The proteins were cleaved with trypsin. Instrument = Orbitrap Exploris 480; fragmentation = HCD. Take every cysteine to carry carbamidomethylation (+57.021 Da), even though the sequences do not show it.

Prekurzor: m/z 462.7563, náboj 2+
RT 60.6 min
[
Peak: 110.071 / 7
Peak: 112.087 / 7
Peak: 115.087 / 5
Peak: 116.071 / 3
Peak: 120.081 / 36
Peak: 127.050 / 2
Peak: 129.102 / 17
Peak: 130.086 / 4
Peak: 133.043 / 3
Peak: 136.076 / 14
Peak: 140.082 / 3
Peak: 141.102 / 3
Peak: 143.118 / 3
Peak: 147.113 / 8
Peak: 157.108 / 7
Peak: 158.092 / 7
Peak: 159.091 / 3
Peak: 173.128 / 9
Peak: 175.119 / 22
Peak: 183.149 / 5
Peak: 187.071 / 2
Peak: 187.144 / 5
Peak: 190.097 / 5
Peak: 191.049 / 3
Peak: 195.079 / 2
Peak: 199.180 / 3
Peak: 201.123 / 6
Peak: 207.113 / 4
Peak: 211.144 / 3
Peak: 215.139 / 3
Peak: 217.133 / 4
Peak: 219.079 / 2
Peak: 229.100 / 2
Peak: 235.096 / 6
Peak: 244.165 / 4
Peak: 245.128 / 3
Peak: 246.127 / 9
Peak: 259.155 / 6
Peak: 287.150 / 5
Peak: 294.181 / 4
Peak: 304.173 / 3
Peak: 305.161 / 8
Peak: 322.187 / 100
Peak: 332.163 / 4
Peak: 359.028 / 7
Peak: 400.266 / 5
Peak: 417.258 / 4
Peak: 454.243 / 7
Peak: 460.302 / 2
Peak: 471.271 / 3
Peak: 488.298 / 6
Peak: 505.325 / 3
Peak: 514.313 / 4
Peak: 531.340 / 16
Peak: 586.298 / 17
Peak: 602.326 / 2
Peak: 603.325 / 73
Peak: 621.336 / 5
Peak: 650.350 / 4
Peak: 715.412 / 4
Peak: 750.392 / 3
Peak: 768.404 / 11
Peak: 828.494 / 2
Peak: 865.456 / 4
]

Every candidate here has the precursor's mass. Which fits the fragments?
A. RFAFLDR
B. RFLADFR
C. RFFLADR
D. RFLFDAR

(B)

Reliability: very strong
Annotation: imm(R-NH3) = 112.087; imm(F) = 120.081; y1-H2O = 157.108; y1-NH3 = 158.092; y1 = 175.119; int AD = 187.071; b2-NH3 = 287.150; b2 = 304.173; y2-NH3 = 305.161; y2 = 322.187; b3 = 417.258; precursor-NH3²⁺ = 454.243; a4 = 460.302; b4-NH3 = 471.271; b4 = 488.298; b5-NH3 = 586.298; b5 = 603.325; y5 = 621.336; b6 = 750.392; y6 = 768.404